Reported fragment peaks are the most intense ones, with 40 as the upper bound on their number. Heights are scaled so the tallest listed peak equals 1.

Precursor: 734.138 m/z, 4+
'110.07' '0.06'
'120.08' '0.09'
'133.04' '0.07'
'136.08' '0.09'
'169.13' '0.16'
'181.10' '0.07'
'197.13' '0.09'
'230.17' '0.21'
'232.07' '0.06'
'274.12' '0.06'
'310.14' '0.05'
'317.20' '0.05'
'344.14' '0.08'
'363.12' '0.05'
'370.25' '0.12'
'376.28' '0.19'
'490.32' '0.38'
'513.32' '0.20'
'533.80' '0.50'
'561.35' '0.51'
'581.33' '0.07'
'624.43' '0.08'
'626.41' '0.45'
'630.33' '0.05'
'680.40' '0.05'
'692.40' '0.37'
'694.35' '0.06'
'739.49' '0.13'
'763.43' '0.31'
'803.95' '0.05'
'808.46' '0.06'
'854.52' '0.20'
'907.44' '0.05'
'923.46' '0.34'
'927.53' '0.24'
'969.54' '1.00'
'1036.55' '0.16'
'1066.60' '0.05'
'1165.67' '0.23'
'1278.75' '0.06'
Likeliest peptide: RTPFGAYGGLLK[+229.1629]DFSATDLTEFAAR - 60%
Annotation:
y(6): 694.35
b(6): 630.33
b(9): 907.44
F immonium: 120.08
Y immonium: 136.08
intact tag: 230.17

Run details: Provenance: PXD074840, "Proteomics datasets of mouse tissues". Source organism: Mus musculus. The digest was prepared with trypsin. The instrument was Orbitrap Exploris 240, and the fragmentation method was HCD.